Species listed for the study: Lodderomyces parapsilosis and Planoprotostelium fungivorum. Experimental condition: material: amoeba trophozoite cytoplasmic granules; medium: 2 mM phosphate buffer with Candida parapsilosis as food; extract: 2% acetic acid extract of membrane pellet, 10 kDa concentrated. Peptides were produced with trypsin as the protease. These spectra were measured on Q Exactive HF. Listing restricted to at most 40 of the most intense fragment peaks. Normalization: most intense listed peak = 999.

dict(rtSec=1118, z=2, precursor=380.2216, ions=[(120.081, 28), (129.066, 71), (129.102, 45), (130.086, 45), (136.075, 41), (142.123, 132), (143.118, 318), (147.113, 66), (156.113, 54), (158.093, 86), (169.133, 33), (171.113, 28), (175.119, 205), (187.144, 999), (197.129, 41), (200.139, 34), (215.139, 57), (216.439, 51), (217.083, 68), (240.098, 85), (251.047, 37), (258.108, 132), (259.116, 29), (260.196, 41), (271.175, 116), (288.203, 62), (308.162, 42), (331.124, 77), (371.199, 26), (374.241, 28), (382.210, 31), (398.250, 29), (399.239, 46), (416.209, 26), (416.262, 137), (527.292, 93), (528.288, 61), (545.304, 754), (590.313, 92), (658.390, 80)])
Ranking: {"TLEGAIR": "50%", "TIEGALR": "50%"}
Assigned peaks (top candidate): 129.066 -> internal GA, 158.093 -> y1-NH3, 175.119 -> y1, 187.144 -> a2, 197.129 -> b2-H2O, 215.139 -> b2, 240.098 -> internal EGA-H2O, 258.108 -> internal EGA, 271.175 -> y2-NH3, 288.203 -> y2, 398.250 -> y4-H2O, 399.239 -> y4-NH3, 416.262 -> y4, 527.292 -> y5-H2O, 545.304 -> y5, 658.390 -> y6